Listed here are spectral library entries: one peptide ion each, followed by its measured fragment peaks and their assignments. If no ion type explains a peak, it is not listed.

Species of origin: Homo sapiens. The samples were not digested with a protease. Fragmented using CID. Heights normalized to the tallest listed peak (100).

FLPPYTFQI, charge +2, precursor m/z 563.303
[233.1648,14] "a2"
[242.1506,16] "y2-H2O"
[261.1587,24] "b2"
[407.2271,81] "y3"
[508.2746,38] "y4"
[618.3259,54] "b5"
[719.3763,98] "b6"
[847.4354,14] "y7-H2O"
[865.4504,58] "y7"
[866.4443,89] "b7"
[994.5037,100] "b8"
ID confidence: firm, 99%